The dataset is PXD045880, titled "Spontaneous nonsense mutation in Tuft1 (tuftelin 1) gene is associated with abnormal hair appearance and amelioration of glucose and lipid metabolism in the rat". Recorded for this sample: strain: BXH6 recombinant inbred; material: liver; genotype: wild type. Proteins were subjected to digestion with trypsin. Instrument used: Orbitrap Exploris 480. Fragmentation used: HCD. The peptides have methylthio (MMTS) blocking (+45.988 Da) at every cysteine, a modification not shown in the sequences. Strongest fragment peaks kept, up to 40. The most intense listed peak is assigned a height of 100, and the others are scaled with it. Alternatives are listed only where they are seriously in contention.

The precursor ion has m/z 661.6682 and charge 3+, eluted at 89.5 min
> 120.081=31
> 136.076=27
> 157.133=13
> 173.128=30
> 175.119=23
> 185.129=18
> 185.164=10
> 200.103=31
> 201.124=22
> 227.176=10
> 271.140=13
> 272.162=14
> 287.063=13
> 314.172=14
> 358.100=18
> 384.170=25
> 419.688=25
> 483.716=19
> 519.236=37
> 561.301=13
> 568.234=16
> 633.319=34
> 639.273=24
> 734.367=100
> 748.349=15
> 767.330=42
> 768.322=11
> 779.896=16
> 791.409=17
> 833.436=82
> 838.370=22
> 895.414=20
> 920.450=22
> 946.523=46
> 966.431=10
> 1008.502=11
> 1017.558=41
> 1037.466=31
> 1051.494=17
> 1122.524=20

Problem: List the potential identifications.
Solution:
  CHAPLAQAQALVTSELER (99%)

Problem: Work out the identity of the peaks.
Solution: 157.133 int(LA-CO), 173.128 int(VT-CO), 175.119 y1, 185.129 int(LA), 200.103 int(AQ), 201.124 int(VT), 271.140 int(AQA), 287.063 b2, 358.100 b3, 384.170 b7 2+, 419.688 b8 2+, 483.716 b9 2+, 519.236 b10 2+, 568.234 b5, 633.319 y5, 639.273 b6, 734.367 y6, 767.330 b7, 833.436 y7, 838.370 b8, 946.523 y8, 966.431 b9, 1017.558 y9, 1037.466 b10

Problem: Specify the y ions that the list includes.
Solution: y1, y5, y6, y7, y8 and y9.

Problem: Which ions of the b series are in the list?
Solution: b2, b3, b5, b6, b7, b8, b9 and b10.

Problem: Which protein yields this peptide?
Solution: Protein FAM136A (Fam136a, B0BN94), residues 57 to 74.

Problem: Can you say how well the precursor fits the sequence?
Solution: That is an error of +5.7 ppm, since the calculated m/z is 661.6644.